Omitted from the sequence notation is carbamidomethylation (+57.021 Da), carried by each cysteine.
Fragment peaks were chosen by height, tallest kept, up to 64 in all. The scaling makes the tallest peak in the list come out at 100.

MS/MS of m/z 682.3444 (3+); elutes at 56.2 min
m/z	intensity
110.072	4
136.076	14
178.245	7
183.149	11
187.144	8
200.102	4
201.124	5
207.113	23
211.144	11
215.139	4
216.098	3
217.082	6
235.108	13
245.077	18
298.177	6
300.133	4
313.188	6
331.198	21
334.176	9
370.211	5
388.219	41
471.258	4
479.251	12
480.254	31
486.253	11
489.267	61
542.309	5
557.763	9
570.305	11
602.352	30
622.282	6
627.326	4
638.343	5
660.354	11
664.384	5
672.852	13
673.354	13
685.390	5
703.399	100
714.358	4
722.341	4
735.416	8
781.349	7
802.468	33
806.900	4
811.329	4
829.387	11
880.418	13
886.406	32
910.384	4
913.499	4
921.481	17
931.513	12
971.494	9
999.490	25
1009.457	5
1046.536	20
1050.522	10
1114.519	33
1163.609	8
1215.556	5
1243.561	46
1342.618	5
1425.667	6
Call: AYVVHGSDGLDEVTITGPSK, near certain
Elemental formula: C89H141N23O32 | Theoretical neutral mass: 2044.0113 Da | Mass error: +0.0 ppm | Intensity explained: 74% | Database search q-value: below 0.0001 | Measured neutral mass: 2044.011 Da | Order taken from the database: A1-Y2, P18-K20
Ions assigned: 110.072 [imm H], 136.076 [imm Y], 187.144 [int TI-CO], 201.124 [int VT], 207.113 [a_2], 215.139 [int TI], 217.082 [int DE-CO], 235.108 [b_2], 245.077 [int DE], 313.188 [y_3-H2O], 331.198 [y_3], 334.176 [b_3], 370.211 [y_4-H2O], 388.219 [y_4], 471.258 [y_5-H2O], 489.267 [y_5], 542.309 [a_5], 557.763 [b_11++], 570.305 [b_5], 602.352 [y_6], 622.282 [b_12++], 627.326 [b_6], 685.390 [y_7-H2O], 703.399 [y_7], 714.358 [b_7], 722.341 [b_14++], 802.468 [y_8], 806.900 [y_16++], 829.387 [b_8], 886.406 [b_9], 913.499 [y_9-H2O], 931.513 [y_9], 971.494 [a_10], 999.490 [b_10], 1046.536 [y_10], 1114.519 [b_11], 1243.561 [b_12], 1342.618 [b_13], 1425.667 [b_14-H2O]

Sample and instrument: Species: Moorella thermoacetica ATCC 39073. Experimental condition: strain: ATCC 39073. Proteins were subjected to digestion with trypsin. Note that the data were acquired on Orbitrap Fusion Lumos with HCD fragmentation.